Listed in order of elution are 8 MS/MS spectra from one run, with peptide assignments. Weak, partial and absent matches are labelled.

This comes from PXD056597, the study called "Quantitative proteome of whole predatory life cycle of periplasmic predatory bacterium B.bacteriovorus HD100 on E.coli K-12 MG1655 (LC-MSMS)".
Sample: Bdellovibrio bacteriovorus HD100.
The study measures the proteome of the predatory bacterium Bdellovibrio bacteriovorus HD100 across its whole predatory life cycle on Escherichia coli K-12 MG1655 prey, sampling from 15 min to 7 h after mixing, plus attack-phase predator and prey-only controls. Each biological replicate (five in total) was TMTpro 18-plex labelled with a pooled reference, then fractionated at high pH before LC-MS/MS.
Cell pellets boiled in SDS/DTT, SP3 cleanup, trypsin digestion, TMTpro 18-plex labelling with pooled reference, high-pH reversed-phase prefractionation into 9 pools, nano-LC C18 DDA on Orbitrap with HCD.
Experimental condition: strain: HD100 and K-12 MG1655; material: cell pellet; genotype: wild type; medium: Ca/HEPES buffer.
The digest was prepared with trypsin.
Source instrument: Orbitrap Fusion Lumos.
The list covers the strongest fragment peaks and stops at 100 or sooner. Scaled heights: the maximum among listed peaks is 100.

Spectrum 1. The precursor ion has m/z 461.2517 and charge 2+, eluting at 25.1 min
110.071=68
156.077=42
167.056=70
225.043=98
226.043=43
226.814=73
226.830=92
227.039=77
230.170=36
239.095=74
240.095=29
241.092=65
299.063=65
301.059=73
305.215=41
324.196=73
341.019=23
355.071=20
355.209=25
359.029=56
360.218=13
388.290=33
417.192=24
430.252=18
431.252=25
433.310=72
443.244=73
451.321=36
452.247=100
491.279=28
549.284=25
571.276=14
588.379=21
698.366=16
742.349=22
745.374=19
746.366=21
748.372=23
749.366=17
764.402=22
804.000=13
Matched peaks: no ion series assigned
Proposed peptide: unknown

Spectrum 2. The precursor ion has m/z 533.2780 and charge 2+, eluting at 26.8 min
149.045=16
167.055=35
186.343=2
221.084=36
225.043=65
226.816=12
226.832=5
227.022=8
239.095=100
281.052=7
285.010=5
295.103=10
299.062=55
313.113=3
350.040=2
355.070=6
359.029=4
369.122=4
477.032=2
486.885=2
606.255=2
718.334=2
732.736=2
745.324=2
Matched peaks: no ion series assigned
Proposed peptide: unidentified

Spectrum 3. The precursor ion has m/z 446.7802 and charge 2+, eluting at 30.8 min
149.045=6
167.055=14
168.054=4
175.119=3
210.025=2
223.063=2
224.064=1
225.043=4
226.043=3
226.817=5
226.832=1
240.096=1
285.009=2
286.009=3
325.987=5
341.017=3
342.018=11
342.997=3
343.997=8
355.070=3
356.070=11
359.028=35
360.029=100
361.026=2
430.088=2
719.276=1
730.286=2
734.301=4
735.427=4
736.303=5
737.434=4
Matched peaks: no ion series assigned
Proposed peptide: no reliable match

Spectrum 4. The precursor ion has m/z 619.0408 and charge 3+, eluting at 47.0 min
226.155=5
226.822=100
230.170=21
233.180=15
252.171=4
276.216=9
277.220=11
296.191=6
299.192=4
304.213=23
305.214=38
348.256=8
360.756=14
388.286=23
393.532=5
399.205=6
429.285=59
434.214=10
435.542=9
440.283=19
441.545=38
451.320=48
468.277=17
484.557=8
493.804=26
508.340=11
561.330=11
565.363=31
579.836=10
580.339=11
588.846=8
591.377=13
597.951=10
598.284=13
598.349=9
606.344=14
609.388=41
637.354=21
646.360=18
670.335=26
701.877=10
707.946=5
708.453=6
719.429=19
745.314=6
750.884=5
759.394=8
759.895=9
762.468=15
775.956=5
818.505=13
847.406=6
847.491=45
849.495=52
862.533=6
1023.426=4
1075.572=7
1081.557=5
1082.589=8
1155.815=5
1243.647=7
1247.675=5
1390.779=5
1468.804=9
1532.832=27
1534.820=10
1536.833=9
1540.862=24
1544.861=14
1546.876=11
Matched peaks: no ion series assigned
Proposed peptide: not identified

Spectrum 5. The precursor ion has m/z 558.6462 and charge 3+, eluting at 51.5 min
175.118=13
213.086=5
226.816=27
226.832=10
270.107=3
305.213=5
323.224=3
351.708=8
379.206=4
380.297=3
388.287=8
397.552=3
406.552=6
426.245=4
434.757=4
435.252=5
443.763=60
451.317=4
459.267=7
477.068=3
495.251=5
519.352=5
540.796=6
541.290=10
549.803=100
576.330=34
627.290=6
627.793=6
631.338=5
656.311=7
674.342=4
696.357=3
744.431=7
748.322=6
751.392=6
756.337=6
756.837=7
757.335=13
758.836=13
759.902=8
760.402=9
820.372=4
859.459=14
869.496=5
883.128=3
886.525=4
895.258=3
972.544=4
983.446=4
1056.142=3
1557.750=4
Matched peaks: 175.118 y1; 213.086 internal DP; 270.107 internal PDG; 305.213 cleaved tag; 434.757 y8-H2O^2; 435.252 y8-NH3^2; 443.763 y8^2; 459.267 y4; 540.796 y10-H2O^2; 541.290 y10-NH3^2; 549.803 y10^2; 576.330 b3; 869.496 y8-NH3; 886.525 y8
Proposed peptide: (+304.21)-GVDPDGTLRGLNR - 65%

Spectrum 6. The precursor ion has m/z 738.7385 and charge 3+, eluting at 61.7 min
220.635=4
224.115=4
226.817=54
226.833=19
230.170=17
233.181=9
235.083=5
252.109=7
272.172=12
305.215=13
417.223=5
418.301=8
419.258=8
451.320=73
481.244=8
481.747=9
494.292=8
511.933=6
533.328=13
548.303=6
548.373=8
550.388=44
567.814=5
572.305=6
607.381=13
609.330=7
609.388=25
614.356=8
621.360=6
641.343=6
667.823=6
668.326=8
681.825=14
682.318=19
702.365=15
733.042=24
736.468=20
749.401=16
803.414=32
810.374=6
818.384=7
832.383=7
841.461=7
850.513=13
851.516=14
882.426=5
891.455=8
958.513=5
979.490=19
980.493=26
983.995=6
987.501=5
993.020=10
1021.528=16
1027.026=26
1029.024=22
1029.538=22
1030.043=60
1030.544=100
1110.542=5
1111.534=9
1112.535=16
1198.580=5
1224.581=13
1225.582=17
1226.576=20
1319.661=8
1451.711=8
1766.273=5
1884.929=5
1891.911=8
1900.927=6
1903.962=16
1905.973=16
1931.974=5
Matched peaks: 305.215 cleaved tag; 419.258 b1; 451.320 y1; 572.305 b7^2; 609.388 y3; 614.356 y8^2; 803.414 b11^2; 841.461 y12^2; 958.513 y6; 987.501 b6
Proposed peptide: (+304.21)-NNPEIDRISFDASK(+304.21) - 85%
Elemental formula: C84[13C]14H158N22[15N]4O31
Mass error: -0.0 ppm
Matched intensity: 16%
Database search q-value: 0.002
Protein's organism: Bdellovibrio bacteriovorus
Probable second peptide in the scan: (+304.21)-LDSETEMNHNWVK(+304.21)/3 at m/z 737.72, with 533.328 b2; 550.388 y2; 736.468 y3; 749.401 b4; 850.513 y4; 979.490 b6; 1224.581 b8

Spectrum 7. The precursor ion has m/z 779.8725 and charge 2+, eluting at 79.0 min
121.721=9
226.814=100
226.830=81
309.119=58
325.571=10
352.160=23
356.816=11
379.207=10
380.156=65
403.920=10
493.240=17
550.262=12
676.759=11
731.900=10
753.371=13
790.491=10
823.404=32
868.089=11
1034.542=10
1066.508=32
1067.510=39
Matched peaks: no ion series assigned
Proposed peptide: no reliable match

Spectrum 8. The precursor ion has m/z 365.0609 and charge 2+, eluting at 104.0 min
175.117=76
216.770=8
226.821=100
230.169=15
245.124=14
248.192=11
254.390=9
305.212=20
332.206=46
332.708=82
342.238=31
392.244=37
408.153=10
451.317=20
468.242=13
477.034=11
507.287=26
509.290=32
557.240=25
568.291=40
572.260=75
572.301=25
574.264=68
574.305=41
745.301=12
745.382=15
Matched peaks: no ion series assigned
Proposed peptide: unassigned